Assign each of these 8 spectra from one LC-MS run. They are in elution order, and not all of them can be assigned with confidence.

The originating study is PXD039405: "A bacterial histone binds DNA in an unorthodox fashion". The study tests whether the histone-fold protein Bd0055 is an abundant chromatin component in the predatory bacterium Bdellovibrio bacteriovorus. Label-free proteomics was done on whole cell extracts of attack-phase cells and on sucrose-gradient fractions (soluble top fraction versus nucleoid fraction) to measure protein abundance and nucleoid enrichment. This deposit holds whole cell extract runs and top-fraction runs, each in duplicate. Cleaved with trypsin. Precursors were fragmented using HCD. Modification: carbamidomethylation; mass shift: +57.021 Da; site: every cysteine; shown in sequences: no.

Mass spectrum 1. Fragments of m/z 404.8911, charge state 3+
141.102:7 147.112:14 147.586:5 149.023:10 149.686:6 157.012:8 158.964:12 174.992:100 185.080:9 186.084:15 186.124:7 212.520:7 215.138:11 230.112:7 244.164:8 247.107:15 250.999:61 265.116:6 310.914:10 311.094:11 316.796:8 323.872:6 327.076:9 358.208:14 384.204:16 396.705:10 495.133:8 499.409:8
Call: no peptide assigned
Observed mass: 1211.651 Da

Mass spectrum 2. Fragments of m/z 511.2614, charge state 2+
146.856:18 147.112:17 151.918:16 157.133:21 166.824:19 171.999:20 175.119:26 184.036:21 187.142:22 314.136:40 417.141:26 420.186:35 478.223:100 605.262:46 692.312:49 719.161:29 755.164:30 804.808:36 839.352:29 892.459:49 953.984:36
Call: not identified
Observed mass: 1020.508 Da

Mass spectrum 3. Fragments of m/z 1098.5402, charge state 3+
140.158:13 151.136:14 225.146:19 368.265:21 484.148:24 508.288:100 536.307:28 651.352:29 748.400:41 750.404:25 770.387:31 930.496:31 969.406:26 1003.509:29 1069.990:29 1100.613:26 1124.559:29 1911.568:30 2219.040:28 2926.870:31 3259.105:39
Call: no peptide assigned
Observed mass: 3292.599 Da

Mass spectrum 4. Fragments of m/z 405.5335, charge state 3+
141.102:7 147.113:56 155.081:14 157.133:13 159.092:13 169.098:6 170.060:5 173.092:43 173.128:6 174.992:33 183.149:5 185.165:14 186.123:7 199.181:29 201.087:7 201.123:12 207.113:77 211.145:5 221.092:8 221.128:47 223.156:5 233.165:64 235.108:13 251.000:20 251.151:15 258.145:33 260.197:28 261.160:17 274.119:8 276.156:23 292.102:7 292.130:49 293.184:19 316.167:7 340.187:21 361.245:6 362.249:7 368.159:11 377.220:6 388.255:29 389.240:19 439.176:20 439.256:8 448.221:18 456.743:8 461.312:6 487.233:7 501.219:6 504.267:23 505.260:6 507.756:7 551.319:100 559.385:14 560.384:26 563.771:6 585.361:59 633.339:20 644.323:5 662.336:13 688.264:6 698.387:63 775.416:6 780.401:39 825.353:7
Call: none found
Observed mass: 1213.579 Da

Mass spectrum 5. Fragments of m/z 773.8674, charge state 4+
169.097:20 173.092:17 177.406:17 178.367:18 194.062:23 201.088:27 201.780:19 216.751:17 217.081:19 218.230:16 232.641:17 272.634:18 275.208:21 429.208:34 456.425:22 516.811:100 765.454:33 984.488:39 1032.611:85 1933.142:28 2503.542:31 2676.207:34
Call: EAINGNYYSNHYTTESTDPAVTEFIKK (prob. 0.60) or anything else (prob. 0.40)
Observed mass: 3091.440 Da
Fragment matches:
169.097 20 internal PA
173.092 17 a2
177.406 17 unknown
178.367 18 unknown
194.062 23 unknown
201.088 27 b2
201.780 19 unknown
216.751 17 unknown
217.081 19 internal ES
218.230 16 unknown
232.641 17 unknown
272.634 18 unknown
275.208 21 y2
429.208 34 unknown
456.425 22 unknown
516.811 100 y9++
765.454 33 y6
984.488 39 unknown
1032.611 85 y9
1933.142 28 unknown
2503.542 31 unknown
2676.207 34 unknown

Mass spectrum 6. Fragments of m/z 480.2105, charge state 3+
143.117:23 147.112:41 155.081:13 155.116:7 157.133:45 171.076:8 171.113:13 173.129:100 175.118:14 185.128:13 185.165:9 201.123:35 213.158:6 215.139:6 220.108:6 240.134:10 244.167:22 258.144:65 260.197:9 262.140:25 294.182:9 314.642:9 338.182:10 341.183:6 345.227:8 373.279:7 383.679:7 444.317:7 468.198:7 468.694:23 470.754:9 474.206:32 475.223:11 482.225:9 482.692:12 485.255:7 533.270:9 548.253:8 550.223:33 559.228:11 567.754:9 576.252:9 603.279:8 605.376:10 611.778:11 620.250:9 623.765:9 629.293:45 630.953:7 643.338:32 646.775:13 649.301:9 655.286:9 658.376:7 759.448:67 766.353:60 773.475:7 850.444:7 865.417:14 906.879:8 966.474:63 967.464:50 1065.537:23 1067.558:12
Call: unidentified
Observed mass: 1437.610 Da

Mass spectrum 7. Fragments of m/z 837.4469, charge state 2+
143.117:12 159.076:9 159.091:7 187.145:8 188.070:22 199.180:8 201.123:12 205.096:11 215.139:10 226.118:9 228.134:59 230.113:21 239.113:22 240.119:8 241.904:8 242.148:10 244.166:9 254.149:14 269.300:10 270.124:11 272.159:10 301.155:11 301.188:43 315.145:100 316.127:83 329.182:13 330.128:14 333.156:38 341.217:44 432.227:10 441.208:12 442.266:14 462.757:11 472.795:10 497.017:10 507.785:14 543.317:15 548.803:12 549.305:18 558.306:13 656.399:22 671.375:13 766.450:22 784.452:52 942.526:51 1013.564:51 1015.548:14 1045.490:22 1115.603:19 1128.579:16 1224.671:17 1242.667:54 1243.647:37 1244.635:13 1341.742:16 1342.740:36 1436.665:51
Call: none found
Observed mass: 1672.879 Da

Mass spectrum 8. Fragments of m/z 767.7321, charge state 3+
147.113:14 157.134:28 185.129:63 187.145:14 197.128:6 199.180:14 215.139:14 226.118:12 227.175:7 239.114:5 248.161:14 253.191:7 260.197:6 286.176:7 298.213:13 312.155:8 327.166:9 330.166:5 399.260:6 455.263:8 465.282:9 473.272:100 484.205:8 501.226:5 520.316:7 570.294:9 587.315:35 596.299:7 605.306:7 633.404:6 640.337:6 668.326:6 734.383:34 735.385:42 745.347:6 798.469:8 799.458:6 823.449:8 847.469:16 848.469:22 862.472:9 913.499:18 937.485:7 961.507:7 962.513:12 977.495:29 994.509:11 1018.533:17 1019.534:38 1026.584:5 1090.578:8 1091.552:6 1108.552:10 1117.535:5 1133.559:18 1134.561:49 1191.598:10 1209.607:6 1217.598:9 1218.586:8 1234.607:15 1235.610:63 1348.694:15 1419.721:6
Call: no confident match
Observed mass: 2300.174 Da
Some peaks fit a peptide that may have been co-isolated: IITHPNFNGNTLDNDIM[Oxidation]LIK, charge 3, m/z 767.06; its peaks: 147.113 (y1), 227.175 (b2), 260.197 (y2), 465.282 (b4), 520.316 (y4), 633.404 (y5), 823.449 (b7), 862.472 (y7), 937.485 (b8), 977.495 (y8), 994.509 (b9), 1090.578 (y9), 1108.552 (b10), 1209.607 (b11)